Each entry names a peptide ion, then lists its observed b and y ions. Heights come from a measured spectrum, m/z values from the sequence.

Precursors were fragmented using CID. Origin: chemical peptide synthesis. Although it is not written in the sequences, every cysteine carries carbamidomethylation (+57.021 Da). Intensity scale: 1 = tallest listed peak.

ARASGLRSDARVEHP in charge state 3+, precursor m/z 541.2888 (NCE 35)
253.130, 0.04 [y2]
354.693, 0.09 [y6++]
356.714, 0.09 [b7++]
386.215, 0.02 [b4]
400.230, 0.02 [b8++]
457.744, 1.00 [b9++]
533.773, 0.09 [y9++]
571.313, 0.04 [b11++]
620.847, 0.07 [b12++]
662.342, 0.04 [y12++]
685.368, 0.33 [b13++]
697.860, 0.16 [y13++]
708.379, 0.27 [y6]
712.421, 0.02 [b7]
753.898, 0.11 [b14++]
910.438, 0.02 [y8]
914.480, 0.02 [b9]

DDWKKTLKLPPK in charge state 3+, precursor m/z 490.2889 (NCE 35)
147.113, 0.14 [y1]
171.113, 0.03 [y3++]
227.655, 0.06 [y4++]
231.061, 0.11 [b2]
244.166, 0.17 [y2]
291.702, 0.06 [y5++]
337.169, 0.03 [b5++]
341.218, 0.37 [y3]
348.244, 0.09 [y6++]
387.693, 0.03 [b6++]
398.768, 0.17 [y7++]
417.140, 0.20 [b3]
444.235, 0.14 [b7++]
454.302, 0.77 [y4]
462.816, 0.60 [y8++]
508.282, 0.26 [b8++]
526.863, 0.31 [y9++]
545.235, 0.11 [b4]
564.824, 0.17 [b9++]
582.397, 0.23 [y5]
613.351, 0.49 [b10++]
619.903, 0.34 [y10++]
661.877, 1.00 [b11++]
673.330, 0.11 [b5]
677.416, 0.14 [y11++]
695.481, 0.14 [y6]
774.378, 0.03 [b6]
796.529, 0.06 [y7]
887.462, 0.03 [b7]
924.624, 0.03 [y8]

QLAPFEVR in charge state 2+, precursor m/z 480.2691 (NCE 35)
175.119, 0.04 [y1]
242.150, 0.07 [b2]
274.187, 0.19 [y2]
275.653, 0.02 [y4++]
313.187, 0.08 [b3]
324.179, 1.00 [y5++]
359.698, 0.13 [y6++]
403.230, 0.06 [y3]
550.298, 0.05 [y4]
647.351, 0.29 [y5]
686.351, 0.02 [b6]
718.388, 0.14 [y6]